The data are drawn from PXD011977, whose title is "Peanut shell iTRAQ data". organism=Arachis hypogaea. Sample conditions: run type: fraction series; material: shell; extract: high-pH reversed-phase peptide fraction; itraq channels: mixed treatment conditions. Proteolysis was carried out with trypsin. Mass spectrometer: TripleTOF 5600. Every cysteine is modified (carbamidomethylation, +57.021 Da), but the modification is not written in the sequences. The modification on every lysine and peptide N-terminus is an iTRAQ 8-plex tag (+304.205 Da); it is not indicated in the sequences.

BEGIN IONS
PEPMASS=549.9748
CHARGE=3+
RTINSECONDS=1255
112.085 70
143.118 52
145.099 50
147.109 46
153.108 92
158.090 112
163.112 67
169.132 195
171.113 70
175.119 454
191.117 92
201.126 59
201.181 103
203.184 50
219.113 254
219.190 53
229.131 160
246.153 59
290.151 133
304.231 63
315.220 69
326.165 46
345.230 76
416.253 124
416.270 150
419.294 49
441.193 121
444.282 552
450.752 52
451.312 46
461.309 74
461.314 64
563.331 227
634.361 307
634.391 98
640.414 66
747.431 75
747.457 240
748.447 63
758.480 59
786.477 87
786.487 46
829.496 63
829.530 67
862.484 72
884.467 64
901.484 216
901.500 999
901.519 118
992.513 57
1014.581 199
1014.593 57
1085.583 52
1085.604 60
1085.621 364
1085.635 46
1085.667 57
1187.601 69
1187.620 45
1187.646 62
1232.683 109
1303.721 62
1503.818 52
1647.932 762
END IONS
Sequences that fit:
* RPVEDIAFAVAR (confidence 50%)
* RPVEDLAFAVAR (confidence 50%)
What each peak is (best match): AV-CO internal (143.118) | y1-NH3 (158.090) | AV internal (171.113) | y1 (175.119) | AF-CO internal (191.117) | AF internal (219.113) | y2-NH3 (229.131) | y2 (246.153) | AFA internal (290.151) | y3 (345.230) | y4 (416.270) | b1 (461.314) | y5 (563.331) | y6 (634.361) | b3-NH3 (640.414) | y7 (747.457) | a4 (758.480) | b4 (786.477) | y8 (862.484) | b5-NH3 (884.467) | b5 (901.500) | b6 (1014.593) | b7 (1085.621) | y11 (1187.646) | b8 (1232.683) | b9 (1303.721)